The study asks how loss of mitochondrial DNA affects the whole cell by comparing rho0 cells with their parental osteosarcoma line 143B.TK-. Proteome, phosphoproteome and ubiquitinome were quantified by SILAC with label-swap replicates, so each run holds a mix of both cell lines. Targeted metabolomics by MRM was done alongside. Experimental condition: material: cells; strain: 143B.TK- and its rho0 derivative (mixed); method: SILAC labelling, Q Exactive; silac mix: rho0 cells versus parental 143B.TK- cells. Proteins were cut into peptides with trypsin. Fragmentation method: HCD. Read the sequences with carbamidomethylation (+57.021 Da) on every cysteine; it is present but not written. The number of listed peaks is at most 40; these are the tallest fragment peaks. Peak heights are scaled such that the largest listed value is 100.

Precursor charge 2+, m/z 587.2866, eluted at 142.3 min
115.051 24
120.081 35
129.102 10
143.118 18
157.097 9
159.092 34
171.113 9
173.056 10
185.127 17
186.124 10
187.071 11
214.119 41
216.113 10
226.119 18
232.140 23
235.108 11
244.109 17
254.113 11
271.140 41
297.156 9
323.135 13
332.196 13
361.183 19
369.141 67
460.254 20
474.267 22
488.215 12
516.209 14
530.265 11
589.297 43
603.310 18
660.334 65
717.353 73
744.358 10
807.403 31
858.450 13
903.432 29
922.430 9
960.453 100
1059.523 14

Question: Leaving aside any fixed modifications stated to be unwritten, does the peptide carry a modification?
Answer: Yes, it carries carbamylation on the N-terminus.

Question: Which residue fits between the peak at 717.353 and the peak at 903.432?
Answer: Measured gap 186.079 versus residue mass 186.079: a match to tryptophan (W).

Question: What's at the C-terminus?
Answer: Arginine, written R.

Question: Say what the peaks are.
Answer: 232.140 = y2 +GR; 361.183 = y3 +E; 474.267 = y4 +L; 603.310 = y5 +E; 717.353 = y6 +N; 903.432 = y7 +W; 960.453 = y8 +G; 1059.523 = y9 +V; 530.265 = y9(2+); 115.051 = b1 +[Carbamyl]-A; 214.119 = b2 +V; 271.140 = b3 +G; 186.124 = a2; 129.102 = internal-VG-CO; 157.097 = internal-VG; 187.071 = internal-EG; 216.113 = internal-GW-CO; 244.109 = internal-GW; 159.092 = immonium W

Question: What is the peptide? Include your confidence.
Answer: [Carbamyl]-AVGWNELEGR [secure]

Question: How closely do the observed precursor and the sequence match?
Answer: The calculated m/z comes out at 587.2860, for an error of +1.0 ppm.

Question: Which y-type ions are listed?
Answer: y2, y3, y4, y5, y6, y7, y8 and y9.

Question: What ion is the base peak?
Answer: That peak, m/z 960.453, is y8: the last 8 residues (GWNELEGR), charge 1+.